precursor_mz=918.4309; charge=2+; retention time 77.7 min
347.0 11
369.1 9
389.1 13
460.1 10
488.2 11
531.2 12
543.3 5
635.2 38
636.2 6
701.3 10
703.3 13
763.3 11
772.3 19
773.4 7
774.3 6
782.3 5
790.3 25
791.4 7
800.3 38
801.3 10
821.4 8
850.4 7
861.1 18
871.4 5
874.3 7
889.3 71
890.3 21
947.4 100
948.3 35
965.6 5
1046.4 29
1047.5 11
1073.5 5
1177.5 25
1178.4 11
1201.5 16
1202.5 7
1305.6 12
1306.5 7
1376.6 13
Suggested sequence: DAC(+57.02)IAKMVPSKPMC(+57.02)VE
Conf.: almost certain
Other contenders: -
Mods: carbamidomethylation on C3 and carbamidomethylation on C14
Monoisotopic mass: 1834.8450 Da
Mass error: +1.2 ppm
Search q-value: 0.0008
Observed mass: 1834.847 Da
Cleavage: one end was not made by the enzyme
Stretches of unproven order: A2-C3, P12-E16
What each peak is:
347.0 11 b3
369.1 9 unknown
389.1 13 y3-H2O
460.1 10 b4
488.2 11 unknown
531.2 12 b5
543.3 5 unknown
635.2 38 y5
636.2 6 y5 isotope
701.3 10 unknown
703.3 13 unknown
763.3 11 y6
772.3 19 b7-H2O
773.4 7 unknown
774.3 6 unknown
782.3 5 unknown
790.3 25 b7
791.4 7 b7 isotope
800.3 38 unknown
801.3 10 unknown
821.4 8 unknown
850.4 7 y7
861.1 18 y15 2+
871.4 5 b8-H2O
874.3 7 unknown
889.3 71 b8
890.3 21 b8 isotope
947.4 100 y8
948.3 35 y8 isotope
965.6 5 unknown
1046.4 29 y9
1047.5 11 y9 isotope
1073.5 5 b10
1177.5 25 y10
1178.4 11 y10 isotope
1201.5 16 b11
1202.5 7 b11 isotope
1305.6 12 y11
1306.5 7 y11 isotope
1376.6 13 y12

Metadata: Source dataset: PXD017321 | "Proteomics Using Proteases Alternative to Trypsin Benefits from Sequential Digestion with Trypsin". Organism: Schizosaccharomyces pombe OY26. Experimental condition: strain: oy26; material: whole cell lysate; extract: in-gel digest with AspN. Enzymatic digestion was performed using Asp-N. Peptides were fragmented with CID and the spectra were recorded on LTQ Orbitrap Elite. Fragment m/z values are accurate only to about 0.5.